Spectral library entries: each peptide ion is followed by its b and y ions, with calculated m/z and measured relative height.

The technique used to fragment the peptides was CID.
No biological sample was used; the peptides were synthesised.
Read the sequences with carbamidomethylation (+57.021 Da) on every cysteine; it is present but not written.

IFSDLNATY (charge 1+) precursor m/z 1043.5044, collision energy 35
463.219 109 b4
468.209 33 y4
576.303 119 b5
581.293 33 y5
690.346 174 b6
696.320 54 y6
761.383 739 b7
783.352 76 y7
862.430 999 b8
930.420 22 y8

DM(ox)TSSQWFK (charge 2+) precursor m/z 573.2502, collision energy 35
263.070 263 b2
294.181 210 y2
364.117 158 b3
442.219 210 y7++
451.149 105 b4
480.261 263 y3
515.737 158 y8++
538.181 210 b5
608.319 158 y4
666.240 53 b6
695.351 421 y5
782.383 526 y6
852.319 158 b7
883.431 999 y7
999.388 263 b8

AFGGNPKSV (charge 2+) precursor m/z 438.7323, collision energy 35
205.118 130 y2
219.113 320 b2
276.134 60 b3
329.680 20 y7++
333.213 120 y3
336.677 20 b7++
380.193 150 b8++
403.214 190 y8++
430.266 879 y4
447.199 60 b5
544.309 60 y5
601.330 80 y6
658.352 999 y7
672.346 170 b7
759.378 60 b8
805.420 10 y8

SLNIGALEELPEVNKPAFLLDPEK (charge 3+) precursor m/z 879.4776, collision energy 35
315.166 30 b3
373.208 30 y3
428.250 40 b4
556.309 20 b6
636.353 20 y11++
669.393 30 b7
685.888 10 y12++
798.935 370 y14++
855.477 110 y15++
919.999 160 y16++
927.478 20 b9
984.520 330 y17++
1029.562 50 y9
1041.062 420 y18++
1076.580 180 y19++
1105.091 999 y20++
1132.612 20 b21++
1161.633 170 y21++
1218.655 190 y22++

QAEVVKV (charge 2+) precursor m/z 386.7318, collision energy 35
118.086 160 y1
200.103 170 b2
222.663 20 y4++
246.181 799 y2
287.184 20 y5++
322.703 240 y6++
328.192 579 b6++
329.146 310 b3
345.250 490 y3
428.214 370 b4
444.318 559 y4
527.282 999 b5
573.361 430 y5
644.398 310 y6
655.377 779 b6

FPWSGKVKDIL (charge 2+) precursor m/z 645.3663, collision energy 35
245.128 80 b2
431.208 80 b3
465.763 50 b8++
488.308 60 y4
518.240 50 b4
523.277 280 b9++
571.832 450 y10++
579.819 999 b10++
587.376 50 y5
703.356 30 b6
715.471 20 y6
772.493 100 y7
802.425 40 b7
859.525 170 y8
930.520 60 b8
1045.547 210 b9